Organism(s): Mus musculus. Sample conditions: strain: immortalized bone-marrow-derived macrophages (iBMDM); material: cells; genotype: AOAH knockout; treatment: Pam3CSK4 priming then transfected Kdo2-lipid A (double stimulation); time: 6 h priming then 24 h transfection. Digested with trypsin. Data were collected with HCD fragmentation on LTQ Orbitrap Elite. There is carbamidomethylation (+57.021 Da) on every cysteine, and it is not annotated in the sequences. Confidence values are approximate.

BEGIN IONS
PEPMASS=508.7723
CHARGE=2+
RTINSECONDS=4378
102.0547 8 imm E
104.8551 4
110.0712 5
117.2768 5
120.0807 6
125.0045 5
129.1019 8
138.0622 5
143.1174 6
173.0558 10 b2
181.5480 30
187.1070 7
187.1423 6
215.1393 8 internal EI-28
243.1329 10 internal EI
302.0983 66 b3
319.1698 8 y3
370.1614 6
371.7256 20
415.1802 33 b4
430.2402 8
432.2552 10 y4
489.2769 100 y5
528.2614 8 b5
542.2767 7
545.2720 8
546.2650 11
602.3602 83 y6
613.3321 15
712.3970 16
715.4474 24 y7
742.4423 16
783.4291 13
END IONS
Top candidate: DGEIIGLSGR
Reliability: 99%
Calculated monoisotopic mass: 1015.5298 Da
Explained intensity: 64%
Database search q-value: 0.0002
Neutral mass: 1015.530 Da
Order not shown by the fragments: D1-G2, S8-R10